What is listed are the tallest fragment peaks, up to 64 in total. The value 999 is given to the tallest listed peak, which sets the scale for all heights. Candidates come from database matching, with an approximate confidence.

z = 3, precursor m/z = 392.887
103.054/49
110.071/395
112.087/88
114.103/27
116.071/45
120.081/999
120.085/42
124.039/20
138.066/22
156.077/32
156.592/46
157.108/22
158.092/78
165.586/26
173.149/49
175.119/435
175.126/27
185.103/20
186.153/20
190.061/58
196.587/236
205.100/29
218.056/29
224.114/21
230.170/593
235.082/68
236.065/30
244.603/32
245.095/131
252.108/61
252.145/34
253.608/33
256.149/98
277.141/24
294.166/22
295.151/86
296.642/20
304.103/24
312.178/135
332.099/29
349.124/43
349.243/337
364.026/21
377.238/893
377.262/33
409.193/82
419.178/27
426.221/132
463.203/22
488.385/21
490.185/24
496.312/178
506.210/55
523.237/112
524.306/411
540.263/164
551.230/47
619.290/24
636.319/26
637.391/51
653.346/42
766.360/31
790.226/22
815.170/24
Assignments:
- 175.12: y1
- 312.18: y2
- 156.59: y2²⁺
- 426.22: y3
- 540.26: y4
- 653.35: y5
- 377.24: b1
- 524.31: b2
- 637.39: b3
- 157.11: y1-H2O
- 158.09: y1-NH3
- 294.17: y2-H2O
- 295.15: y2-NH3
- 409.19: y3-NH3
- 205.10: y3-NH3²⁺
- 523.24: y4-NH3
- 636.32: y5-NH3
- 349.24: a1
- 496.31: a2
- 224.11: int. NH-CO
- 252.11: int. NH
- 110.07: imm. H
- 112.09: imm. R-NH3
- 120.08: imm. F
- 230.17: cleaved tag
Suggested sequence: [+229.1629]-FFLNNHR (prob. 0.99)
Mods: a TMT 6/10/11-plex tag on the N-terminus
Protein match: Mannose-binding protein C (MBL2, G1T3Z1)
Taxon: Oryctolagus cuniculus
Measured neutral mass: 1175.639 Da
Stretches of unproven order: none

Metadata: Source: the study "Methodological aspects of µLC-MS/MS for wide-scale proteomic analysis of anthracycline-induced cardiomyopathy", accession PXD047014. Sample source (organism): Oryctolagus cuniculus. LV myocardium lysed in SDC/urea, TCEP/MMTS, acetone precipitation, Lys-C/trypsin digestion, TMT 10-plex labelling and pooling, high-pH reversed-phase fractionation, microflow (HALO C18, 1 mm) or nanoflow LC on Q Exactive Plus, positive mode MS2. Sample conditions: strain: New Zealand White; material: left ventricular myocardium; tmt channels: daunorubicin-treated and saline control, 3 animals each. The enzyme used for digestion was trypsin. The spectra were recorded with HCD fragmentation.